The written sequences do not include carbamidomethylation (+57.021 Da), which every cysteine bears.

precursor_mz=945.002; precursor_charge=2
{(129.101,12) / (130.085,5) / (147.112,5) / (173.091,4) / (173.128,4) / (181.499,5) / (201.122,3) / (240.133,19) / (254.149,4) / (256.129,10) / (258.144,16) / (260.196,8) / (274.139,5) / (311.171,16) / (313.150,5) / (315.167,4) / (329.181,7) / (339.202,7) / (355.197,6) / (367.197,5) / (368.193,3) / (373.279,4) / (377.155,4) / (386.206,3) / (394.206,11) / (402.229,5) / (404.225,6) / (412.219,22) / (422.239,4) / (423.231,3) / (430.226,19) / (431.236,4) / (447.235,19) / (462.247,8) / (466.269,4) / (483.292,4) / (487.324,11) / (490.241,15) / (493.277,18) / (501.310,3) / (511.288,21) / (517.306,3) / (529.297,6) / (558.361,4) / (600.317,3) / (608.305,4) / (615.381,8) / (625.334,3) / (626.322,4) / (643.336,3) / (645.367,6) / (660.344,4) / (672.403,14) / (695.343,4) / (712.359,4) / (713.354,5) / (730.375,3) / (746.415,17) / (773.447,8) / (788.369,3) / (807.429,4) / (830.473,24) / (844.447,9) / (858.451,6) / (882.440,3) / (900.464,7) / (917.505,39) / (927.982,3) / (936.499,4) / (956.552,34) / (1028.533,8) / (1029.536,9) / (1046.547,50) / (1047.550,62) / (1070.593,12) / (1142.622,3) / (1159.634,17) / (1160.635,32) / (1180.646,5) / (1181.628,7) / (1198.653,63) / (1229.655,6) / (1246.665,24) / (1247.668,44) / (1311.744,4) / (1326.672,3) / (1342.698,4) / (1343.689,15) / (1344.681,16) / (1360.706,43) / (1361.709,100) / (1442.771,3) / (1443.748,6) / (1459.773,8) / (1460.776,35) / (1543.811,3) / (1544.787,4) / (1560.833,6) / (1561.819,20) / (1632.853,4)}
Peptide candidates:
1. GVTATVNSIESGTGGANLLK [very high, 99%]
Modified residues: none | Formula: C79H137N23O30 | Monoisotopic mass: 1887.9902 Da | Intensity explained: 50% | Backbone bonds with an ion: 17 of 19 | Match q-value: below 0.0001 | Protein match: Cadmium/zinc-transporting ATPase hma1 (KIW84_042571, A0A9D4XBI5) | Location: 539-558 | Protein's organism: Pisum sativum | Neutral mass: 1887.989 Da
Interpreted peaks: y11 isotope (1047.550) | y11 (1046.547) | y14 (1360.706) | y10 (917.505) | y9 (830.473) | y13 (1246.665) | b5-H2O (412.219) | b6-H2O (511.288) | b3-H2O (240.133) | b5 (430.226) | y12 (1159.634) | b4-H2O (311.171) | y14-NH3 isotope (1344.681) | b3 (258.144) | y14-NH3 (1343.689) | y7 (672.403) | a2 (129.101) | y4 (487.324) | internal TAT-H2O (256.129) | y11-H2O isotope (1029.536) | y2 (260.196) | y15 (1459.773) | y11-H2O (1028.533) | y8 (773.447) | y6 (615.381) | b4 (329.181) | b6 (529.297) | y16 (1560.833) | y18-NH3++ (858.451) | internal TAT (274.139) | y1 (147.112) | y1-NH3 (130.085) | b8-NH3 (713.354) | parent-NH3++ (936.499) | y17-H2O++ (807.429) | y3 (373.279) | y5 (558.361) | internal VT-CO (173.128) | internal TA (173.091) | internal TVN (315.167) | y14-H2O (1342.698) | b8-H2O (712.359) | b7-H2O (625.334) | b8 (730.375) | internal VT (201.122) | internal ATVN (386.206) | b7 (643.336) | y16-NH3 (1543.811)

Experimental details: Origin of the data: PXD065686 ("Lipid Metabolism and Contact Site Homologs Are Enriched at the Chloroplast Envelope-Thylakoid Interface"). The biological material was derived from Lathyrus oleraceus. The sample: material: chloroplast membrane fraction; extract: sucrose gradient membrane fraction, in-gel tryptic digest. Enzyme used for proteolysis: trypsin. Mass spectrometer: Orbitrap Eclipse.